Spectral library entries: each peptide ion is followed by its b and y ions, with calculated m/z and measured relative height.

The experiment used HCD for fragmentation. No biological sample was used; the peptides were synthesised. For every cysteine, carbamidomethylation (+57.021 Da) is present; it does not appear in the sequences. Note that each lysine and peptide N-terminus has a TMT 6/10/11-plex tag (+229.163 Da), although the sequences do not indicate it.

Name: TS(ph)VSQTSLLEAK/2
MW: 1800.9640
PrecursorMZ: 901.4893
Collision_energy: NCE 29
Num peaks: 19
331.2179 46 b1
376.2757 79 y1
447.3128 100 y2
498.2162 32 b2
576.3555 56 y3
597.2847 18 b3
684.3167 9 b4
689.4395 42 y4
802.5236 21 y5
812.3752 10 b5
889.5556 47 y6
990.6033 47 y7
1113.5391 5 b8
1118.6619 23 y8
1205.6938 78 y9
1226.6230 12 b9
1304.7623 39 y10
1355.6656 15 b10
1426.7028 6 b11

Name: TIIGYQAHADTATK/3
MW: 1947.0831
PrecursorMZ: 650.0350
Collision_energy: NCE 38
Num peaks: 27
331.2179 46 b1
376.2757 63 y1
444.3019 59 b2
477.3234 68 y2
486.7692 39 y7^2+
522.2878 5 y8^2+
548.3605 48 y3
557.3163 18 b8^2+
557.3860 46 b3
586.3171 1 y9^2+
592.8349 10 b9^2+
614.4075 100 b4
649.4082 67 y4
650.3484 41 b10^2+
667.8488 1 y10^2+
696.3595 2 y11^2+
700.8722 3 b11^2+
736.3907 2 b12^2+
752.9015 2 y12^2+
764.4351 65 y5
777.4708 51 b5
809.4435 1 y13^2+
835.4723 69 y6
905.5294 59 b6
972.5312 13 y7
976.5665 60 b7
1043.5682 6 y8

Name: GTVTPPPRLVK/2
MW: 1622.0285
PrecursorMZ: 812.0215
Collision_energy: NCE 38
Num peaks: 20
287.1917 22 b1
376.2757 39 y1
388.2393 61 b2
469.8211 3 y6^2+
475.3441 10 y2
487.3078 72 b3
518.3475 41 y7^2+
568.8713 4 y8^2+
574.8531 4 b9^2+
588.3555 100 b4
618.4055 5 y9^2+
624.3873 11 b10^2+
668.9293 5 y10^2+
841.5821 7 y5
938.6348 20 y6
1035.6876 100 y7
1136.7354 30 y8
1235.8037 12 y9
1247.7673 6 b10
1336.8514 6 y10

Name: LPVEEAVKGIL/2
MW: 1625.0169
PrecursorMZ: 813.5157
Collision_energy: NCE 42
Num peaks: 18
343.2543 100 b1
415.2891 2 y6^2+
440.3070 8 b2
539.3754 7 b3
659.4653 30 y4
662.9156 5 b8^2+
668.4180 8 b4
691.4264 7 b9^2+
747.9684 2 b10^2+
758.5338 10 y5
797.4606 12 b5
829.5709 9 y6
868.4977 13 b6
958.6135 6 y7
967.5662 6 b7
1087.6560 6 y8
1186.7245 2 y9
1283.7772 17 y10

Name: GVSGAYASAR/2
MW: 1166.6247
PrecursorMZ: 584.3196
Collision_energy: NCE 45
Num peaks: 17
175.1190 74 y1
246.1561 12 y2
287.1917 34 b1
333.1881 6 y3
386.2601 19 b2
404.2252 8 y4
473.2921 11 b3
530.3136 41 b4
567.2885 6 y5
601.3507 100 b5
638.3256 3 y6
695.3471 8 y7
764.4140 41 b6
782.3792 15 y8
835.4511 13 b7
881.4476 3 y9
922.4832 5 b8

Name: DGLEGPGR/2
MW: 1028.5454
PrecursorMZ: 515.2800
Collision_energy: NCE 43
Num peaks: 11
175.1190 50 y1
232.1404 2 y2
329.1932 13 y3
345.1971 35 b1
386.2146 100 y4
402.2186 34 b2
628.3413 4 y6
644.3453 50 b4
685.3628 77 y7
701.3668 59 b5
798.4195 3 b6

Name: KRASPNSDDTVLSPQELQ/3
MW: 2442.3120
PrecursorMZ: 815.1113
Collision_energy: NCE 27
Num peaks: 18
147.0764 32 y1
260.1605 25 y2
389.2031 3 y3
517.2617 1 y4
614.3144 31 y5
657.8801 10 b8^2+
701.3464 10 y6
715.3936 18 b9^2+
765.9175 10 b10^2+
814.4305 2 y7
815.4517 83 b11^2+
871.9937 66 b12^2+
915.5097 100 b13^2+
964.0361 1 b14^2+
1014.5466 3 y9
1028.0654 15 b15^2+
1092.5867 36 b16^2+
1149.1287 14 b17^2+

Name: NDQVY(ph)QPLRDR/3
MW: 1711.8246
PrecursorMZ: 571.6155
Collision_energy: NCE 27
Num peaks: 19
175.1190 61 y1
223.6271 29 y3^2+
290.1459 13 y2
328.6956 85 y5^2+
392.7249 38 y6^2+
459.2401 36 b2
514.2397 13 y7^2+
563.7739 7 y8^2+
587.2986 24 b3
627.8032 26 y9^2+
656.3839 9 y5
685.3167 5 y10^2+
686.3671 24 b4
712.3503 15 b9^2+
769.8637 100 b10^2+
929.3967 16 b5
1027.4720 11 y7
1057.4553 26 b6
1267.5922 9 b8

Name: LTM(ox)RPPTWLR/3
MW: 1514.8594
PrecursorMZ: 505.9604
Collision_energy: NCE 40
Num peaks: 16
175.1190 100 y1
288.2030 6 y2
336.6950 7 y5^2+
343.2543 35 b1
374.2229 3 b4^2+
385.2214 24 y6^2+
444.3019 37 b2
463.2720 6 y7^2+
474.2823 15 y3
521.7995 3 b7^2+
575.3300 17 y4
591.3373 3 b3
614.8391 1 b8^2+
671.3812 4 b9^2+
672.3828 56 y5
769.4355 99 y6

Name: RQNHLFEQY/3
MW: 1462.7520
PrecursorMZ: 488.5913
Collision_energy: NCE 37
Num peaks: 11
182.0812 23 y1
314.6901 9 b3^2+
383.2195 100 b4^2+
386.2713 2 b1
439.7615 83 b5^2+
513.2957 36 b6^2+
577.8170 31 b7^2+
628.3728 11 b3
641.8463 5 b8^2+
765.4318 19 b4
878.5158 3 b5

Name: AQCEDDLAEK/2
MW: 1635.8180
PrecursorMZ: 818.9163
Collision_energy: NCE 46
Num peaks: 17
301.2073 100 b1
376.2757 58 y1
429.2659 57 b2
505.3183 27 y2
576.3555 28 y3
589.2966 20 b3
689.4395 22 y4
718.3391 13 b4
804.4664 9 y5
833.3661 36 b5
919.4934 4 y6
948.3930 95 b6
1048.5360 2 y7
1061.4771 10 b7
1132.5142 5 b8
1208.5667 1 y8
1261.5568 2 b9

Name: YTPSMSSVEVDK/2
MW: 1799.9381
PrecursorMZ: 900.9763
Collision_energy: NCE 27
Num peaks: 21
376.2757 100 y1
393.2336 43 b1
491.3027 15 y2
494.2812 74 b2
590.3711 15 y3
654.3394 4 y10^2+
678.3660 2 b4
704.8632 11 y11^2+
719.4137 13 y4
809.4065 9 b5
818.4821 6 y5
896.4385 6 b6
905.5141 11 y6
983.4705 2 b7
992.5461 13 y7
1082.5389 6 b8
1211.5815 9 b9
1307.6714 34 y10
1310.6500 4 b10
1408.7191 11 y11
1425.6769 23 b11